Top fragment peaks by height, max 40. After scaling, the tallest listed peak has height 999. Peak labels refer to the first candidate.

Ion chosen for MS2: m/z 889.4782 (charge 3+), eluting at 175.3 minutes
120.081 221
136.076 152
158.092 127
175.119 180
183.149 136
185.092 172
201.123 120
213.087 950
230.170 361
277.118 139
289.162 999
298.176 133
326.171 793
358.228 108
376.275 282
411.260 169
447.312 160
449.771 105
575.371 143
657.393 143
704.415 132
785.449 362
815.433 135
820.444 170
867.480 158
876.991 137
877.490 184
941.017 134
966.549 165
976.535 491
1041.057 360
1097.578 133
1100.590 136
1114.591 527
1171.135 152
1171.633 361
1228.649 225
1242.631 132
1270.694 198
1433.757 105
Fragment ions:
289.162: y3
213.087: internal PD
326.171: b3
1114.591: y21^2+
976.535: y19^2+
1171.633: y22^2+ M+1
1041.057: y20^2+
1228.649: y23^2+
120.081: Imm-F
877.490: y17^2+ M+1
175.119: y1
185.092: internal PD-CO
820.444: y16^2+
1171.135: y22^2+
277.118: internal FE
876.991: y17^2+
183.149: a2
815.433: y8
941.017: y18^2+
298.176: a3
1242.631: y12
158.092: y1-NH3
Top hit: LPDIFEAQIAGLRGQLEALQVDGGR (0.99)
Modified residues: none; Error: -2.2 ppm; Bonds covered: 12 of 24; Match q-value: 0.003; From protein: Keratin, type II cytoskeletal 7 (KRT7, P08729); Residues: 137-161

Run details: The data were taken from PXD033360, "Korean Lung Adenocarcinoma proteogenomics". The analysed material came from Homo sapiens. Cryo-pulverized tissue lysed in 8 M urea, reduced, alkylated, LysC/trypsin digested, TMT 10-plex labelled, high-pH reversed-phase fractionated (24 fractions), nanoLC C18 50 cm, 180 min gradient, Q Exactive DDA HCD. Conditions of this sample: material: lung tissue; clinical group: never-smoker lung adenocarcinoma without EGFR or ALK alteration; extract: tryptic peptides, high-pH reversed-phase fraction, global proteome; fraction: 24. Digestion protease: trypsin. Precursors were fragmented using HCD; instrument: Q Exactive.